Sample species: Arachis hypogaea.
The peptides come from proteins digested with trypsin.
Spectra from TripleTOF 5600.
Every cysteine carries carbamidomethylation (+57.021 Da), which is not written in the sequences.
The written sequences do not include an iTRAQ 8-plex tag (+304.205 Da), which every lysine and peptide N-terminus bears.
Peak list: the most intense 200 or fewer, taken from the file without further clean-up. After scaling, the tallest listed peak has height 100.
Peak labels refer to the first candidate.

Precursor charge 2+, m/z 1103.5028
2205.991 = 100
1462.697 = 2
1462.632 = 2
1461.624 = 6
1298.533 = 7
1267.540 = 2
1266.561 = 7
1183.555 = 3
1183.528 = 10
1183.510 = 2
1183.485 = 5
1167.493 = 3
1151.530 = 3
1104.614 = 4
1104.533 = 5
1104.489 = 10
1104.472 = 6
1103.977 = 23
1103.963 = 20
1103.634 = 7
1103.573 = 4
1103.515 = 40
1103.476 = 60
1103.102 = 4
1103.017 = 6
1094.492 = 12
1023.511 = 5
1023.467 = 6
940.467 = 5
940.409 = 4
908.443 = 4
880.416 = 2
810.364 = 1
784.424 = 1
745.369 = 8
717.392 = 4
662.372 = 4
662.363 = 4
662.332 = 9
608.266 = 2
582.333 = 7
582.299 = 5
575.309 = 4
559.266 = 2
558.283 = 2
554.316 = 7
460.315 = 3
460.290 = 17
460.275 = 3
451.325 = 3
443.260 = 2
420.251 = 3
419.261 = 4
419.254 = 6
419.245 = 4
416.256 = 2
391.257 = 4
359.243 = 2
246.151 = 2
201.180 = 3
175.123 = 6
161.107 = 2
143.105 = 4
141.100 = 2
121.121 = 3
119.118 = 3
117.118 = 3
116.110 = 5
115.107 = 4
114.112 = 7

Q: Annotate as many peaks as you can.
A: 246.151 y2, 359.243 y3, 460.290 y4, 575.309 y5, 662.332 y6, 1183.528 y10, 1298.533 y11, 1461.624 y12, 419.254 b1, 745.369 b3, 908.443 b4, 1023.467 b5, 1151.530 b6, 1266.561 b7, 443.260 y4-NH3, 558.283 y5-NH3, 391.257 a1, 554.316 a2, 717.392 a3, 1094.492 precursor-H2O++, 2205.991 precursor, 114.112 reporter, 115.107 reporter, 116.110 reporter, 117.118 reporter, 119.118 reporter, 121.121 reporter, 1462.632 y12 iso1

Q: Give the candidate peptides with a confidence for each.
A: NYYYDQDYDSDTLAR
Confidence: very strong

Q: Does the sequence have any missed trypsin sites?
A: Missed sites: 0.

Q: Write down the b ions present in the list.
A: b1, b3, b4, b5, b6 and b7.